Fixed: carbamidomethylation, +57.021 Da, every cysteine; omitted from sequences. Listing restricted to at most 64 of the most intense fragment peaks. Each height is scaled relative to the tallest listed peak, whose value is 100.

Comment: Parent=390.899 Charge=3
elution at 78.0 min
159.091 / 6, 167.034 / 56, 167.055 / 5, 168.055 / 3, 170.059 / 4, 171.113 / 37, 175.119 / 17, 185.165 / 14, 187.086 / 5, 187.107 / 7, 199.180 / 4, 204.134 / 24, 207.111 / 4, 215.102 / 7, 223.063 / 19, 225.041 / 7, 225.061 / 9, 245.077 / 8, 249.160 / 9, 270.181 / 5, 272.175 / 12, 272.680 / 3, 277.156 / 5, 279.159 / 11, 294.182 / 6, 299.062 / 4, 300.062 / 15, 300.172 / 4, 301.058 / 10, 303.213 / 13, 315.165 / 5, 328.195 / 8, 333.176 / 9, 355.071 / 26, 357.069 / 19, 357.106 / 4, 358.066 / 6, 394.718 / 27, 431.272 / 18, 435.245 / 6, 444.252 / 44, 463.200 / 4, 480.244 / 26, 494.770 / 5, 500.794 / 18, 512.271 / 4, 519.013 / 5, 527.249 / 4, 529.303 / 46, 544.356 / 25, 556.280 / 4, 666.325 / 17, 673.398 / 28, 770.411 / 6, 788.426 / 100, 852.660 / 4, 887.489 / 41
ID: LGLVDELQKR
Confidence: confident, 99%
Other candidates: none in contention
Mods: none
Calculated mass: 1169.6768 Da
Share of listed intensity explained: 55%
Backbone bonds with an ion: 9 of 9
Protein match: Heterodisulfide reductase subunit C (hdrC, O66717)
Position in protein: 94-103
Order not fixed by the main ion series: none
Peak labels: 175.119 -> y1 +R | 303.213 -> y2 +K | 431.272 -> y3 +Q | 544.356 -> y4 +L | 272.680 -> y4++ | 673.398 -> y5 +E | 788.426 -> y6 +D | 394.718 -> y6++ | 887.489 -> y7 +V | 444.252 -> y7++ | 500.794 -> y8++ +L | 529.303 -> y9++ +G | 171.113 -> b2 +LG | 328.195 -> y5-H2O++ | 770.411 -> y6-H2O | 435.245 -> y7-H2O++ | 187.107 -> int(VD-CO) | 215.102 -> int(VD) | 245.077 -> int(DE) | 270.181 -> int(GLV)

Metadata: Taxon: Aquifex aeolicus. The sample: strain: VF5; material: cells; medium: SME mineral medium with H2/CO2 and thiosulfate; time: late exponential phase; extract: soluble fraction. Digest: trypsin. The fragmentation method was HCD, and the measurements were made on Q Exactive.